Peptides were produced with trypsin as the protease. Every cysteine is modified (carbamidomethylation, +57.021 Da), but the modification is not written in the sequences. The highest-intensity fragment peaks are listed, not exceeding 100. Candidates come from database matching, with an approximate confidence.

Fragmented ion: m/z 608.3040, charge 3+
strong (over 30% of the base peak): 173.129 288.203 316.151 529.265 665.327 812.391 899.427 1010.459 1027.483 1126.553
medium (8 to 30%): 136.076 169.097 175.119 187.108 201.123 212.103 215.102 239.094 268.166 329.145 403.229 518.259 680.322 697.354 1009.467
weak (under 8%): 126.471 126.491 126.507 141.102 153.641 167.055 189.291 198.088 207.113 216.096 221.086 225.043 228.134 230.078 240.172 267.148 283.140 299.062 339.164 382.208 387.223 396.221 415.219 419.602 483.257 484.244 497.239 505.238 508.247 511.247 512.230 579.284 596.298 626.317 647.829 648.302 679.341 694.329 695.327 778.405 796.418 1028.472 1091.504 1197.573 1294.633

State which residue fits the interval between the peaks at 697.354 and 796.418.
The observed gap, 99.064, agrees with the residue mass of valine (V), 99.068.

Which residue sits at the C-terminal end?
Arginine (R).

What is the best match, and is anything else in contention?
SLDVNPAVQSFFDDLR
Assignment confidence: near certain, 99%

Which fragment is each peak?
* 141.102 = internal-PA-CO
* 169.097 = internal-PA
* 173.129 = a2
* 175.119 = y1
* 187.108 = internal-DV-CO
* 198.088 = internal-QS-H2O
* 201.123 = b2
* 212.103 = internal-NP
* 215.102 = internal-DV
* 216.096 = internal-QS
* 228.134 = internal-VQ
* 268.166 = internal-PAV
* 283.140 = internal-NPA
* 288.203 = y2
* 316.151 = b3
* 329.145 = internal-DVN
* 382.208 = internal-VNPA
* 387.223 = a4
* 396.221 = internal-PAVQ
* 403.229 = y3
* 415.219 = b4
* 483.257 = internal-PAVQS
* 505.238 = y8-H2O++
* 511.247 = b5-H2O
* 512.230 = b5-NH3
* 518.259 = y4
* 529.265 = b5
* 626.317 = b6
* 647.829 = y11++
* 648.302 = y5-NH3
* 665.327 = y5
* 679.341 = b7-H2O
* 680.322 = b7-NH3
* 697.354 = b7
* 778.405 = b8-H2O
* 796.418 = b8
* 812.391 = y6
* 899.427 = y7
* 1009.467 = y8-H2O
* 1010.459 = y8-NH3
* 1027.483 = y8
* 1126.553 = y9
* 1294.633 = y11

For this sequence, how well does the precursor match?
The calculated value is m/z 608.3039, and the resulting error is +0.2 ppm.